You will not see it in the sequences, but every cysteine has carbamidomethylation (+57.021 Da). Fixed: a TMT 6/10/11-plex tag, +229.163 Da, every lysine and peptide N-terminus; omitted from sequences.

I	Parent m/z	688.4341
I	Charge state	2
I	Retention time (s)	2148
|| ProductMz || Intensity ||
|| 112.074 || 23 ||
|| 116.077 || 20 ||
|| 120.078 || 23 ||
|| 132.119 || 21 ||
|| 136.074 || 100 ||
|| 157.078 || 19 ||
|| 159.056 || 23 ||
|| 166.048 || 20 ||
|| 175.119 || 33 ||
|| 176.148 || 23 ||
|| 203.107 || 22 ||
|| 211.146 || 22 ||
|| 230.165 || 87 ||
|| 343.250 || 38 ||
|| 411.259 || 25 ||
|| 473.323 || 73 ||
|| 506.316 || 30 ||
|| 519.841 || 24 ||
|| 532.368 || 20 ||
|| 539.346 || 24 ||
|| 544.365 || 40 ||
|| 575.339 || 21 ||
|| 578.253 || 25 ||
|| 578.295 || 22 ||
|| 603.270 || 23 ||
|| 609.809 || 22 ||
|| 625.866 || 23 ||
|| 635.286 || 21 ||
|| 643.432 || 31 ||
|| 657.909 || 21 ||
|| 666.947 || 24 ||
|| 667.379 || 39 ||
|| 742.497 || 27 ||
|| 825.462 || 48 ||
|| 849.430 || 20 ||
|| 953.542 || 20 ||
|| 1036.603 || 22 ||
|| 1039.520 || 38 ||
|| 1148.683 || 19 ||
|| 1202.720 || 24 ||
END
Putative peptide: IYQVVAPK (prob. 0.99)
Elemental formula: C60[13C]8H112N12[15N]2O15 | Theoretical neutral mass: 1374.8641 Da | Mass error: -7.6 ppm | Explained intensity: 28% | Source protein: Flagellar outer dynein arm heavy chain beta (HaLaN_06868, A0A699YP87) | Protein positions: 1718-1725 | Order not fixed by the main ion series: P7-K8
Fragment matches: y2 +PK (473.323); y3 +A (544.365); y4 +V (643.432); y5 +V (742.497); b1 +I (343.250); b2 +Y (506.316); Y immonium (136.074)

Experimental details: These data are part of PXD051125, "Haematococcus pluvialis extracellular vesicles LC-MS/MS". Recorded for this sample: organism: Haematococcus pluvialis; material: extracellular vesicles from culture medium; treatment: high light (350 µmol/m2/s) and sodium acetate (45 mM) stress; extract: exosome protein extraction kit, tryptic peptides; method: TMT labelling, HPLC fractionation, LC-MS/MS. The protease used was trypsin.